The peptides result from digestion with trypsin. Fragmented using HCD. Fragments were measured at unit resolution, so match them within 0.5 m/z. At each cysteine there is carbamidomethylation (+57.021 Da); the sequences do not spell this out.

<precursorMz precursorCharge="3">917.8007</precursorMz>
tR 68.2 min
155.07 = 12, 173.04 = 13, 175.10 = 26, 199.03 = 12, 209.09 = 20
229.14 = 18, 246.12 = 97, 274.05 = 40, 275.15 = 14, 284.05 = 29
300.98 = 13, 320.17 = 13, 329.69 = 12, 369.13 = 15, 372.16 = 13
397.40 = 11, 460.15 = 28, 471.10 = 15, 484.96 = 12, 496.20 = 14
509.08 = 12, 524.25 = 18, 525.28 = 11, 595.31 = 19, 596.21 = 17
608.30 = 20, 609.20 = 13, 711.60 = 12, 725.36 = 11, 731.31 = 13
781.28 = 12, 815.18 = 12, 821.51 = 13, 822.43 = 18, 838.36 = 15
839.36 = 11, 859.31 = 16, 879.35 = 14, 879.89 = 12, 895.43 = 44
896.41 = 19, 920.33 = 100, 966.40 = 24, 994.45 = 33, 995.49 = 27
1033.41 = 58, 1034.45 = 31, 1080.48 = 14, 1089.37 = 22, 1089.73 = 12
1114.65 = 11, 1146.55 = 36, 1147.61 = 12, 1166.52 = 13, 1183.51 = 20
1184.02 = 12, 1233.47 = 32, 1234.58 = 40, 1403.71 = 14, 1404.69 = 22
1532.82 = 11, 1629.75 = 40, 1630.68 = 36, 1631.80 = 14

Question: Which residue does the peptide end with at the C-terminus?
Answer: R, arginine.

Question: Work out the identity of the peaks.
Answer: y1 at 175.10, y7 at 822.43, y9 at 1033.41, y10 at 1146.55, y11 at 1233.47, y13 at 1403.71, y14 at 1532.82, y15 at 1629.75, y16^2 at 879.35, y21^2 at 1114.65, y22^2 at 1183.51, b2 at 274.05, b4 at 524.25, b5 at 595.31, b7 at 838.36, b8 at 895.43, b9 at 994.45, b3-H2O at 369.13, a2 at 246.12, a4 at 496.20, a9 at 966.40, y4 or y8^2 at 460.15, b8 iso1 at 896.41, b9 iso1 at 995.49, y9 iso1 at 1034.45, y10 iso1 at 1147.61, y15 iso1 at 1630.68

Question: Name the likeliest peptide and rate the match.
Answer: {"CIIHAENGVKPEGLSLNPSQFLGDR": "99%"}